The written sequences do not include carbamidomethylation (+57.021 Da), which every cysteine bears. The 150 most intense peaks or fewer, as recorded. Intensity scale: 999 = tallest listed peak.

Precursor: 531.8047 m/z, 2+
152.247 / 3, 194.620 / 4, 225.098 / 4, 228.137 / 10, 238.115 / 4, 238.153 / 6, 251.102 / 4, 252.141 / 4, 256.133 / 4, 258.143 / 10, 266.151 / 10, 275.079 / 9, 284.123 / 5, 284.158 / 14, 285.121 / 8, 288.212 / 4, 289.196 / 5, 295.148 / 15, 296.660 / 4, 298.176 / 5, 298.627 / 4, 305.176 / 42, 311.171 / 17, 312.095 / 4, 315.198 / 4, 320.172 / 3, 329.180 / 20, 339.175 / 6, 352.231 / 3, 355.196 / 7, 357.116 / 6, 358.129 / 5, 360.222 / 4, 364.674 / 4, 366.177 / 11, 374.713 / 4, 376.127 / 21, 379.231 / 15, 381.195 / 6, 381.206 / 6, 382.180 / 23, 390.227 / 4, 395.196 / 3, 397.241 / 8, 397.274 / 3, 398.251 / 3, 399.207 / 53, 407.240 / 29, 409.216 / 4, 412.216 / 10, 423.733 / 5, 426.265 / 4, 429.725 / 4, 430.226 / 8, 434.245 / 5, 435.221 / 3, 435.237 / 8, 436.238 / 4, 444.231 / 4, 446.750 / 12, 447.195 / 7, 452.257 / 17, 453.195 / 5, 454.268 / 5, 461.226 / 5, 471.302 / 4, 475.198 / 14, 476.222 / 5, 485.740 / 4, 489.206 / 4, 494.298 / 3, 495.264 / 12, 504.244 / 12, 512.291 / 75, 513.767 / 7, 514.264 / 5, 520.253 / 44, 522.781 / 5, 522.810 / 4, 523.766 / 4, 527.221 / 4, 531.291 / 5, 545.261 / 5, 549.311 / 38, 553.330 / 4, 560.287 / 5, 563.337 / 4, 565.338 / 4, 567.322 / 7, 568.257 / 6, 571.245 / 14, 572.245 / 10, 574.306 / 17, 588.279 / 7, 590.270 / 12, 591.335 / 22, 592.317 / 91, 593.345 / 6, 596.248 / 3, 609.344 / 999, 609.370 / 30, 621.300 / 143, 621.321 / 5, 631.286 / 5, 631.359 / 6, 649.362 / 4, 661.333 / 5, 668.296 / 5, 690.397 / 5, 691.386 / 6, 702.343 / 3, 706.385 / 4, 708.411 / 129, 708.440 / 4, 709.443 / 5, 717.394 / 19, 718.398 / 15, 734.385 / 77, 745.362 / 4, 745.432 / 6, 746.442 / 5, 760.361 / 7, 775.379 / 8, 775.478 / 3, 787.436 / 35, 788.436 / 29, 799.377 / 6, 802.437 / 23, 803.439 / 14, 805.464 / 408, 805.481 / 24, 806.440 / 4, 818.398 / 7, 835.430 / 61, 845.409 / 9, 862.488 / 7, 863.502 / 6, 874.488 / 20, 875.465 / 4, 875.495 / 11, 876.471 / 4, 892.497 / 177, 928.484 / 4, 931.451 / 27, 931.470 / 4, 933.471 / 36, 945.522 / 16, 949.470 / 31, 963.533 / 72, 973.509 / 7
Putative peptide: VASPVPLSHR
Confidence in the match: very high, 99%
Other contenders: none in contention
Intensity explained: 63%; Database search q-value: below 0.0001; Protein: VWFA domain-containing protein (LOC116041552, A0A8C9ZV99); Location: 346-355; Precursor neutral mass: 1061.595 Da
Explained peaks:
ion	m/z
y3	399.207
y4	512.291
y5	609.344
y5^2	305.176
y6	708.411
y7	805.464
y8	892.497
y8^2	446.750
y9	963.533
b3	258.143
b4	355.196
b5	454.268
y2-NH3	295.148
y3-H2O	381.195
y3-NH3	382.180
y4-NH3	495.264
y5-H2O	591.335
y5-NH3	592.317
y5-NH3^2	296.660
y6-H2O	690.397
y6-NH3	691.386
y8-H2O	874.488
y8-NH3	875.465
y9-H2O	945.522
internal SH	225.098
internal SPV	284.158
internal PLS	298.176
internal VPLS	397.241
internal PVPLS	494.298
y8-H2O M+1	875.495
y8-NH3 M+1	876.471

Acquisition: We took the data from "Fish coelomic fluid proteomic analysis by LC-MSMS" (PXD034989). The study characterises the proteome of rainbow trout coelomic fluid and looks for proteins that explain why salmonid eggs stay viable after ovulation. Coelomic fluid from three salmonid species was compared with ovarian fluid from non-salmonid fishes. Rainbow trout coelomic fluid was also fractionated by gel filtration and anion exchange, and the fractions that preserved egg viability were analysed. The protease used was trypsin. Mass spectrometer used: timsTOF Pro.